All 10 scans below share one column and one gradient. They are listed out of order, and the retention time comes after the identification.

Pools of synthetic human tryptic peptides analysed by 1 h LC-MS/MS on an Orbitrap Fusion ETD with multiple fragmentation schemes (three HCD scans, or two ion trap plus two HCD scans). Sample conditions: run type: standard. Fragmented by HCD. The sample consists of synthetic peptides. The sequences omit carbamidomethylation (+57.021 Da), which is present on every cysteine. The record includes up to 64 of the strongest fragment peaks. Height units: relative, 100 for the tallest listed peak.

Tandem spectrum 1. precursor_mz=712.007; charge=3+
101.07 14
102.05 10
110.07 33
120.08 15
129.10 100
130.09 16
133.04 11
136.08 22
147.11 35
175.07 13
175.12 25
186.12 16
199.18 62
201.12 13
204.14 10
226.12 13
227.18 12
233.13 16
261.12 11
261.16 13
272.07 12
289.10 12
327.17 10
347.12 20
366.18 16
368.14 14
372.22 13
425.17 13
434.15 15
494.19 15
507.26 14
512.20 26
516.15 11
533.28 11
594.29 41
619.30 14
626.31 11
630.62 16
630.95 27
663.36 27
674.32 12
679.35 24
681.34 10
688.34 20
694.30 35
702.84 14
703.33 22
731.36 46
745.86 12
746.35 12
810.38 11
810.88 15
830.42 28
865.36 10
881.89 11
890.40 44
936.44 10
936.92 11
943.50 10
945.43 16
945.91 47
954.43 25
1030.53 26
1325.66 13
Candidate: LLQCEDCGKSIVHSSCLK
Confidence in the match: firm
Annotation:
101.07 14 Imm-Q
102.05 10 Imm-E
110.07 33 Imm-H
120.08 15 ?
129.10 100 y1-H2O+
130.09 16 y1-NH3+
133.04 11 Imm-C(cam)
136.08 22 ?
147.11 35 y1+
175.07 13 internal-SS
175.12 25 ?
186.12 16 internal-GK
199.18 62 a2+
201.12 13 internal-SI
204.14 10 ?
226.12 13 ?
227.18 12 b2+
233.13 16 ?
261.12 11 ?
261.16 13 ?
272.07 12 ?
289.10 12 internal-QC
327.17 10 ?
347.12 20 ?
366.18 16 y6++
368.14 14 ?
372.22 13 ?
425.17 13 ?
434.15 15 ?
494.19 15 ?
507.26 14 y4+
512.20 26 ?
516.15 11 ?
533.28 11 ?
594.29 41 y5+
619.30 14 ?
626.31 11 ?
630.62 16 ?
630.95 27 ?
663.36 27 ?
674.32 12 y17+++
679.35 24 ?
681.34 10 ?
688.34 20 y12++
694.30 35 ?
702.84 14 ?
703.33 22 ?
731.36 46 y6+
745.86 12 y13++
746.35 12 ?
810.38 11 y14++
810.88 15 y14++ isotope
830.42 28 y7+
865.36 10 ?
881.89 11 y15-NH3++
890.40 44 y15++
936.44 10 ?
936.92 11 ?
943.50 10 y8+
945.43 16 ?
945.91 47 y16-NH3++
954.43 25 y16++
1030.53 26 y9+
1325.66 13 ?
Elution time: 25.9 minutes

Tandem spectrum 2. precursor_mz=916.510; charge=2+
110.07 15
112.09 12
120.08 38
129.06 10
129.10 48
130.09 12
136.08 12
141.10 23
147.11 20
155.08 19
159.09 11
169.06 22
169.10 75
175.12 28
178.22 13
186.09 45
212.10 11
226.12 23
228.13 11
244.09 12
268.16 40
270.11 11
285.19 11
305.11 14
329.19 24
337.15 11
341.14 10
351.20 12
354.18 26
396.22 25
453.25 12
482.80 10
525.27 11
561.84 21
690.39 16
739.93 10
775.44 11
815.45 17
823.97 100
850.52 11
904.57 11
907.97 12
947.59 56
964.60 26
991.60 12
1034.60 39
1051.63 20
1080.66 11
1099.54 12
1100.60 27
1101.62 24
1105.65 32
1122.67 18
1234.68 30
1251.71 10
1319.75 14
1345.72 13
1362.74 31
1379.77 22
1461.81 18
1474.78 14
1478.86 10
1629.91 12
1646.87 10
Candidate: GQPAVQEASPGVLLRGPR
Confidence in the match: firm
Annotation:
110.07 15 ?
112.09 12 Imm-R-NH3
120.08 38 ?
129.06 10 ?
129.10 48 ?
130.09 12 ?
136.08 12 ?
141.10 23 internal-PA-CO
147.11 20 ?
155.08 19 internal-PG
159.09 11 ?
169.06 22 b2-NH3+
169.10 75 internal-PA
175.12 28 y1+
178.22 13 ?
186.09 45 b2+
212.10 11 ?
226.12 23 internal-QP
228.13 11 internal-VQ
244.09 12 ?
268.16 40 internal-PAV
270.11 11 ?
285.19 11 ?
305.11 14 ?
329.19 24 y3+
337.15 11 b4-NH3+
341.14 10 ?
351.20 12 ?
354.18 26 b4+
396.22 25 internal-QPAV
453.25 12 b5+
482.80 10 y9++
525.27 11 internal-PAVQE
561.84 21 y11++
690.39 16 y13++
739.93 10 y14++
775.44 11 y15++
815.45 17 y16-NH3++
823.97 100 y16++
850.52 11 y8-NH3+
904.57 11 ?
907.97 12 ?
947.59 56 y9-NH3+
964.60 26 y9+
991.60 12 ?
1034.60 39 y10-NH3+
1051.63 20 y10+
1080.66 11 ?
1099.54 12 ?
1100.60 27 ?
1101.62 24 ?
1105.65 32 y11-NH3+
1122.67 18 y11+
1234.68 30 y12-NH3+
1251.71 10 y12+
1319.75 14 ?
1345.72 13 ?
1362.74 31 y13-NH3+
1379.77 22 y13+
1461.81 18 y14-NH3+
1474.78 14 ?
1478.86 10 ?
1629.91 12 y16-NH3+
1646.87 10 ?
Elution time: 34.0 minutes

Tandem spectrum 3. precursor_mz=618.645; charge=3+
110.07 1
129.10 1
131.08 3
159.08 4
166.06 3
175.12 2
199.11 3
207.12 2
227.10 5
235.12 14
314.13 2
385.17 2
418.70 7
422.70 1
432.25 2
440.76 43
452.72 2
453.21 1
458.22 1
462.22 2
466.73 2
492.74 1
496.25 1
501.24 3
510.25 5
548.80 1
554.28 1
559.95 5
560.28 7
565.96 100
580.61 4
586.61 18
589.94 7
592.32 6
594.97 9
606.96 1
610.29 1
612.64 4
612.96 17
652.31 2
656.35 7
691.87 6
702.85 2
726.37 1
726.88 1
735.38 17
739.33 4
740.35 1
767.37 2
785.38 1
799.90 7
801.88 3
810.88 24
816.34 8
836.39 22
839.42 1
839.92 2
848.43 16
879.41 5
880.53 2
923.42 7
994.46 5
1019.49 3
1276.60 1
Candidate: ASPESAQSTDPGRAARPR
Confidence in the match: firm
Annotation:
110.07 1 ?
129.10 1 ?
131.08 3 a2+
159.08 4 b2+
166.06 3 ?
175.12 2 y1+
199.11 3 ?
207.12 2 ?
227.10 5 ?
235.12 14 ?
314.13 2 internal-SPE
385.17 2 b4+
418.70 7 ?
422.70 1 ?
432.25 2 y8-NH3++
440.76 43 y8++
452.72 2 ?
453.21 1 ?
458.22 1 ?
462.22 2 ?
466.73 2 ?
492.74 1 ?
496.25 1 ?
501.24 3 ?
510.25 5 ?
548.80 1 y10++
554.28 1 ?
559.95 5 ?
560.28 7 ?
565.96 100 y16+++
580.61 4 ?
586.61 18 ?
589.94 7 ?
592.32 6 y11++
594.97 9 y17+++
606.96 1 ?
610.29 1 ?
612.64 4 precursor-H2O+++
612.96 17 ?
652.31 2 ?
656.35 7 y12++
691.87 6 y13++
702.85 2 ?
726.37 1 y14-H2O++
726.88 1 y14-H2O++ isotope
735.38 17 y14++
739.33 4 ?
740.35 1 ?
767.37 2 ?
785.38 1 ?
799.90 7 y15++
801.88 3 ?
810.88 24 ?
816.34 8 ?
836.39 22 ?
839.42 1 y16-H2O++
839.92 2 y16-NH3++
848.43 16 y16++
879.41 5 ?
880.53 2 y8+
923.42 7 ?
994.46 5 ?
1019.49 3 ?
1276.60 1 ?
Elution time: 13.4 minutes

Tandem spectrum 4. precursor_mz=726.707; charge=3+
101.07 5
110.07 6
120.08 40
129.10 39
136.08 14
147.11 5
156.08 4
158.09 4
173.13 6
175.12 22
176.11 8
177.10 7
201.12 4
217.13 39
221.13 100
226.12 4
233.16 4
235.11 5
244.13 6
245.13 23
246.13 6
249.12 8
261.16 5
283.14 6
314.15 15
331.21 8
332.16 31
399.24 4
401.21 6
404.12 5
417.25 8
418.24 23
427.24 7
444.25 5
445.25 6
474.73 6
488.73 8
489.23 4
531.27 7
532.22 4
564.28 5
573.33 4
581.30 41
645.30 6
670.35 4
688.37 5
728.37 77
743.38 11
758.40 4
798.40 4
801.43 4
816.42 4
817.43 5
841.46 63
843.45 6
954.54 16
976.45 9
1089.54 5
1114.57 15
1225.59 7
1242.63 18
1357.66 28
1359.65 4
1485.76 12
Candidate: TFPFSIKDQCIIFYSGVR
Confidence in the match: firm
Annotation:
101.07 5 Imm-Q
110.07 6 ?
120.08 40 Imm-F
129.10 39 ?
136.08 14 Imm-Y
147.11 5 ?
156.08 4 ?
158.09 4 y1-NH3+
173.13 6 internal-SI-CO
175.12 22 y1+
176.11 8 ?
177.10 7 ?
201.12 4 internal-SI
217.13 39 internal-FP-CO
221.13 100 a2+
226.12 4 ?
233.16 4 internal-IF-CO
235.11 5 internal-FS
244.13 6 internal-KD
245.13 23 internal-FP
246.13 6 ?
249.12 8 b2+
261.16 5 internal-IF
283.14 6 ?
314.15 15 internal-PFS-H2O
331.21 8 y3+
332.16 31 internal-PFS
399.24 4 ?
401.21 6 y4-NH3+
404.12 5 internal-DQC
417.25 8 ?
418.24 23 y4+
427.24 7 ?
444.25 5 internal-SIKD
445.25 6 internal-PFSI
474.73 6 ?
488.73 8 ?
489.23 4 ?
531.27 7 ?
532.22 4 internal-KDQC
564.28 5 y5-NH3+
573.33 4 ?
581.30 41 y5+
645.30 6 ?
670.35 4 ?
688.37 5 internal-PFSIKD
728.37 77 y6+
743.38 11 y12++
758.40 4 ?
798.40 4 ?
801.43 4 ?
816.42 4 ?
817.43 5 ?
841.46 63 y7+
843.45 6 y14++
954.54 16 y8+
976.45 9 ?
1089.54 5 ?
1114.57 15 y9+
1225.59 7 y10-NH3+
1242.63 18 y10+
1357.66 28 y11+
1359.65 4 ?
1485.76 12 y12+
Elution time: 50.5 minutes

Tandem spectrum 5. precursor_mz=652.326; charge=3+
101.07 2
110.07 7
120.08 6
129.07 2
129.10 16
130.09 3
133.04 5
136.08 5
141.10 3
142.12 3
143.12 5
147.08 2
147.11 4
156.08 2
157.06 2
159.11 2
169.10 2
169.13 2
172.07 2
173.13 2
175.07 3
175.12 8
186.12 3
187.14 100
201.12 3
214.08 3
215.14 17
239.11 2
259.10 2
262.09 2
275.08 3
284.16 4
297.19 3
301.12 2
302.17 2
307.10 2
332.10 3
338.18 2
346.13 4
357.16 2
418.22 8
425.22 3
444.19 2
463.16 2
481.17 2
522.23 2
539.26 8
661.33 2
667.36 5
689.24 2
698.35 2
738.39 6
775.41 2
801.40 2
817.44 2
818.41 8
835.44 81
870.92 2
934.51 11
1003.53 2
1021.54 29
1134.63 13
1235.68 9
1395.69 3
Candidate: TLSSGNCTLSVPAKNSYR
Confidence in the match: firm
Annotation:
101.07 2 ?
110.07 7 ?
120.08 6 ?
129.07 2 ?
129.10 16 ?
130.09 3 ?
133.04 5 Imm-C(cam)
136.08 5 Imm-Y
141.10 3 internal-PA-CO
142.12 3 ?
143.12 5 ?
147.08 2 internal-SS-CO
147.11 4 ?
156.08 2 ?
157.06 2 internal-SS-H2O
159.11 2 ?
169.10 2 internal-PA
169.13 2 ?
172.07 2 internal-GN
173.13 2 internal-LS-CO
175.07 3 internal-SS
175.12 8 y1+
186.12 3 ?
187.14 100 a2+
201.12 3 internal-LS
214.08 3 ?
215.14 17 b2+
239.11 2 ?
259.10 2 internal-SGN
262.09 2 internal-CT
275.08 3 internal-NC
284.16 4 b3-H2O+
297.19 3 internal-PAK
301.12 2 ?
302.17 2 b3+
307.10 2 ?
332.10 3 internal-GNC
338.18 2 y2+
346.13 4 internal-SSGN
357.16 2 ?
418.22 8 y7++
425.22 3 y3+
444.19 2 ?
463.16 2 ?
481.17 2 ?
522.23 2 y4-NH3+
539.26 8 y4+
661.33 2 internal-PAKNSY
667.36 5 ?
689.24 2 ?
698.35 2 y12++
738.39 6 y6+
775.41 2 ?
801.40 2 ?
817.44 2 ?
818.41 8 y7-NH3+
835.44 81 y7+
870.92 2 y16++
934.51 11 y8+
1003.53 2 y9-H2O+
1021.54 29 y9+
1134.63 13 y10+
1235.68 9 y11+
1395.69 3 y12+
Elution time: 26.4 minutes

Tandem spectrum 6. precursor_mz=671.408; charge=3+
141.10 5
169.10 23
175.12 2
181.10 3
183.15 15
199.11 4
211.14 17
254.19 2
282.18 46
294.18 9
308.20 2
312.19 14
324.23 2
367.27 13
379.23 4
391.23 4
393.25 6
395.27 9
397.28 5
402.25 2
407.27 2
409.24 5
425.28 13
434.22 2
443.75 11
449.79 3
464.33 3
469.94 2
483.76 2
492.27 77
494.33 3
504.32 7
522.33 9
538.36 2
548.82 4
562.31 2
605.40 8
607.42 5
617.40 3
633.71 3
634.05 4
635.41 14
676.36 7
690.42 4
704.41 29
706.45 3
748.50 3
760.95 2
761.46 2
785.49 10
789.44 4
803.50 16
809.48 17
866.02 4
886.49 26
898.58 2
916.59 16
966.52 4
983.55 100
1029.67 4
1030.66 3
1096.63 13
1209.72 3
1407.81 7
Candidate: IPALPLPTILPPINKVCR
Confidence in the match: firm
Annotation:
141.10 5 internal-PA-CO
169.10 23 internal-PA
175.12 2 y1+
181.10 3 internal-PT-H2O
183.15 15 a2+
199.11 4 internal-PT
211.14 17 b2+
254.19 2 a3+
282.18 46 b3+
294.18 9 internal-LPT-H2O
308.20 2 internal-PLP
312.19 14 internal-LPT
324.23 2 internal-LPL
367.27 13 a4+
379.23 4 internal-PALP
391.23 4 ?
393.25 6 ?
395.27 9 b4+
397.28 5 ?
402.25 2 ?
407.27 2 ?
409.24 5 internal-PLPT
425.28 13 internal-LPTI
434.22 2 y3+
443.75 11 y7++
449.79 3 ?
464.33 3 ?
469.94 2 ?
483.76 2 y8-NH3++
492.27 77 y8++
494.33 3 ?
504.32 7 ?
522.33 9 internal-PLPTI
538.36 2 ?
548.82 4 y9++
562.31 2 y4+
605.40 8 b6+
607.42 5 ?
617.40 3 ?
633.71 3 y17+++
634.05 4 y17+++ isotope
635.41 14 internal-PLPTIL
676.36 7 y5+
690.42 4 ?
704.41 29 y12++
706.45 3 ?
748.50 3 ?
760.95 2 y13++
761.46 2 y13++ isotope
785.49 10 b8-H2O+
789.44 4 y6+
803.50 16 b8+
809.48 17 y14++
866.02 4 y15++
886.49 26 y7+
898.58 2 b9-H2O+
916.59 16 b9+
966.52 4 y8-NH3+
983.55 100 y8+
1029.67 4 b10+
1030.66 3 ?
1096.63 13 y9+
1209.72 3 y10+
1407.81 7 y12+
Elution time: 54.8 minutes

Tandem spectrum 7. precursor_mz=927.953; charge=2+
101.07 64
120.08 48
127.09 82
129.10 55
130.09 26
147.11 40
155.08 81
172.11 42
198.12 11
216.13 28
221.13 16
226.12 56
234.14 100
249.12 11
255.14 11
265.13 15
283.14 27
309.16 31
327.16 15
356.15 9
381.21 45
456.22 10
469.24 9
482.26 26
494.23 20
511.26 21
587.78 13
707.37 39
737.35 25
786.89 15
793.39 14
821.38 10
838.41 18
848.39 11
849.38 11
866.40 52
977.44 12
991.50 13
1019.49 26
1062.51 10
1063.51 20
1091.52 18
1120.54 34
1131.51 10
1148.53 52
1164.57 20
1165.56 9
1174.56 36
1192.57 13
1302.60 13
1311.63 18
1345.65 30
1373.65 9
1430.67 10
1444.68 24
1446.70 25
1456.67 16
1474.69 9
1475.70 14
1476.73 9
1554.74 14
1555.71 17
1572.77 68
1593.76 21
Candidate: GPQPGAERPEEPGATFSK
Confidence in the match: firm
Annotation:
101.07 64 Imm-Q
120.08 48 Imm-F
127.09 82 a2+
129.10 55 y1-H2O+
130.09 26 y1-NH3+
147.11 40 y1+
155.08 81 b2+
172.11 42 ?
198.12 11 internal-PQ-CO
216.13 28 y2-H2O+
221.13 16 internal-TF-CO
226.12 56 internal-PQ
234.14 100 y2+
249.12 11 internal-TF
255.14 11 a3+
265.13 15 b3-H2O+
283.14 27 b3+
309.16 31 ?
327.16 15 internal-PGAT
356.15 9 internal-PEE
381.21 45 y3+
456.22 10 ?
469.24 9 ?
482.26 26 y4+
494.23 20 ?
511.26 21 internal-PGAER
587.78 13 ?
707.37 39 y7+
737.35 25 ?
786.89 15 y15++
793.39 14 b8+
821.38 10 ?
838.41 18 ?
848.39 11 ?
849.38 11 ?
866.40 52 ?
977.44 12 ?
991.50 13 a10+
1019.49 26 b10+
1062.51 10 y10+
1063.51 20 ?
1091.52 18 ?
1120.54 34 a11+
1131.51 10 b11-NH3+
1148.53 52 b11+
1164.57 20 ?
1165.56 9 ?
1174.56 36 ?
1192.57 13 ?
1302.60 13 b13+
1311.63 18 ?
1345.65 30 a14+
1373.65 9 b14+
1430.67 10 ?
1444.68 24 ?
1446.70 25 a15+
1456.67 16 b15-H2O+
1474.69 9 b15+
1475.70 14 y14+
1476.73 9 ?
1554.74 14 ?
1555.71 17 ?
1572.77 68 y15+
1593.76 21 ?
Elution time: 22.7 minutes

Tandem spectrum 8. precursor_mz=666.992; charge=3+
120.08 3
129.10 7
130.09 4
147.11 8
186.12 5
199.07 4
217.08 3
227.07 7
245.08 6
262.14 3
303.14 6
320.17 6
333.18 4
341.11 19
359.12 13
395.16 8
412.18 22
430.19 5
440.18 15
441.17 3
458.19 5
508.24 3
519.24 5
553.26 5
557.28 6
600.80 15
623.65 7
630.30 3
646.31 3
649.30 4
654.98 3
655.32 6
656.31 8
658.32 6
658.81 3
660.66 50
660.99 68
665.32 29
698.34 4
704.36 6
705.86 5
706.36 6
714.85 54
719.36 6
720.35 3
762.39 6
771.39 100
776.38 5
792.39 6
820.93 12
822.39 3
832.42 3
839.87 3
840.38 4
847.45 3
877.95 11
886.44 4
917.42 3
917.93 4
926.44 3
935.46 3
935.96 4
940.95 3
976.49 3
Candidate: EDNVLVESHEKSLGEADK
Confidence in the match: firm
Annotation:
120.08 3 ?
129.10 7 y1-H2O+
130.09 4 y1-NH3+
147.11 8 y1+
186.12 5 ?
199.07 4 ?
217.08 3 a2+
227.07 7 b2-H2O+
245.08 6 b2+
262.14 3 y2+
303.14 6 ?
320.17 6 ?
333.18 4 y3+
341.11 19 b3-H2O+
359.12 13 b3+
395.16 8 ?
412.18 22 ?
430.19 5 a4+
440.18 15 b4-H2O+
441.17 3 ?
458.19 5 b4+
508.24 3 ?
519.24 5 y5+
553.26 5 b5-H2O+
557.28 6 y10++
600.80 15 y11++
623.65 7 ?
630.30 3 ?
646.31 3 ?
649.30 4 ?
654.98 3 ?
655.32 6 ?
656.31 8 y12-H2O++
658.32 6 ?
658.81 3 ?
660.66 50 ?
660.99 68 precursor-H2O+++
665.32 29 y12++
698.34 4 ?
704.36 6 ?
705.86 5 ?
706.36 6 ?
714.85 54 y13++
719.36 6 y7+
720.35 3 ?
762.39 6 y14-H2O++
771.39 100 y14++
776.38 5 ?
792.39 6 ?
820.93 12 y15++
822.39 3 ?
832.42 3 ?
839.87 3 ?
840.38 4 ?
847.45 3 y8+
877.95 11 y16++
886.44 4 ?
917.42 3 ?
917.93 4 b17-H2O++
926.44 3 ?
935.46 3 y17++
935.96 4 y17++ isotope
940.95 3 ?
976.49 3 y9+
Elution time: 24.9 minutes

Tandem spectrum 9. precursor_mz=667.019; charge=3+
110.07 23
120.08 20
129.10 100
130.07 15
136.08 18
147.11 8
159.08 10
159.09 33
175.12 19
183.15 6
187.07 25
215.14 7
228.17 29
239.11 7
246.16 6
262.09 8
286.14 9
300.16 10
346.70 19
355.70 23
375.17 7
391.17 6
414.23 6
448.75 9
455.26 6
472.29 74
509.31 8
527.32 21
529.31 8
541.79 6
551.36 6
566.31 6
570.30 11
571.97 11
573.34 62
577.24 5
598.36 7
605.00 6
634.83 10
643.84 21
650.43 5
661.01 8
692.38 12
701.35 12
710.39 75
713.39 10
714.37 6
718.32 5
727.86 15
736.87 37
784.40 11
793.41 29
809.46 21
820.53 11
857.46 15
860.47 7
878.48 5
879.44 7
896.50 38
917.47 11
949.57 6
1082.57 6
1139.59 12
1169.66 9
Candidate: GEVKIADFGWSVHTPSLR
Confidence in the match: firm
Annotation:
110.07 23 Imm-H
120.08 20 Imm-F
129.10 100 ?
130.07 15 ?
136.08 18 ?
147.11 8 ?
159.08 10 a2+
159.09 33 Imm-W
175.12 19 y1+
183.15 6 ?
187.07 25 b2+
215.14 7 ?
228.17 29 internal-VK
239.11 7 internal-HT
246.16 6 ?
262.09 8 ?
286.14 9 b3+
300.16 10 internal-IAD
346.70 19 y6-H2O++
355.70 23 y6++
375.17 7 ?
391.17 6 ?
414.23 6 b4+
448.75 9 y8++
455.26 6 y4-NH3+
472.29 74 y4+
509.31 8 b5-H2O+
527.32 21 b5+
529.31 8 ?
541.79 6 y9++
551.36 6 ?
566.31 6 ?
570.30 11 y10++
571.97 11 y15+++
573.34 62 y5+
577.24 5 ?
598.36 7 b6+
605.00 6 y16+++
634.83 10 y11-H2O++
643.84 21 y11++
650.43 5 ?
661.01 8 precursor-H2O+++
692.38 12 y6-H2O+
701.35 12 y12++
710.39 75 y6+
713.39 10 b7+
714.37 6 ?
718.32 5 ?
727.86 15 y13-H2O++
736.87 37 y13++
784.40 11 y14-H2O++
793.41 29 y14++
809.46 21 y7+
820.53 11 ?
857.46 15 y15++
860.47 7 ?
878.48 5 y8-H2O+
879.44 7 ?
896.50 38 y8+
917.47 11 b9+
949.57 6 ?
1082.57 6 y9+
1139.59 12 y10+
1169.66 9 ?
Elution time: 42.1 minutes

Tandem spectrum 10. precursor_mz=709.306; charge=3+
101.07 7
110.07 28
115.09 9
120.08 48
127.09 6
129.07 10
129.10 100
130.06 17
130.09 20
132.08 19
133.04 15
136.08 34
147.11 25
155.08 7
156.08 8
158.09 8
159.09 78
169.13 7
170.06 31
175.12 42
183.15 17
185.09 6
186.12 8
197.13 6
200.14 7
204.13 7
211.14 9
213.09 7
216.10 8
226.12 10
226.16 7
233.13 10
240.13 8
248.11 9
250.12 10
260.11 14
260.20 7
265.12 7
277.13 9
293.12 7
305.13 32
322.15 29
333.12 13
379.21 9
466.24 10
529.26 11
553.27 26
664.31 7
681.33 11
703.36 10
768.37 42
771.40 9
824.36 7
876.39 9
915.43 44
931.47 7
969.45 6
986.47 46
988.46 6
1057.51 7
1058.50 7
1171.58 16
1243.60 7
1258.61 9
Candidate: WYECDNSGKAFSQSSGFR
Confidence in the match: firm
Annotation:
101.07 7 Imm-Q
110.07 28 ?
115.09 9 ?
120.08 48 Imm-F
127.09 6 ?
129.07 10 ?
129.10 100 ?
130.06 17 ?
130.09 20 ?
132.08 19 ?
133.04 15 Imm-C(cam)
136.08 34 Imm-Y
147.11 25 ?
155.08 7 ?
156.08 8 ?
158.09 8 y1-NH3+
159.09 78 Imm-W
169.13 7 ?
170.06 31 ?
175.12 42 y1+
183.15 17 ?
185.09 6 ?
186.12 8 internal-GK
197.13 6 ?
200.14 7 internal-KA
204.13 7 ?
211.14 9 ?
213.09 7 ?
216.10 8 internal-SQ
226.12 10 ?
226.16 7 ?
233.13 10 ?
240.13 8 ?
248.11 9 ?
250.12 10 ?
260.11 14 ?
260.20 7 ?
265.12 7 ?
277.13 9 ?
293.12 7 ?
305.13 32 ?
322.15 29 a2+
333.12 13 ?
379.21 9 y3+
466.24 10 y4+
529.26 11 ?
553.27 26 y5+
664.31 7 ?
681.33 11 y6+
703.36 10 ?
768.37 42 y7+
771.40 9 ?
824.36 7 y15++
876.39 9 ?
915.43 44 y8+
931.47 7 ?
969.45 6 y9-NH3+
986.47 46 y9+
988.46 6 ?
1057.51 7 ?
1058.50 7 ?
1171.58 16 y11+
1243.60 7 ?
1258.61 9 y12+
Elution time: 31.0 minutes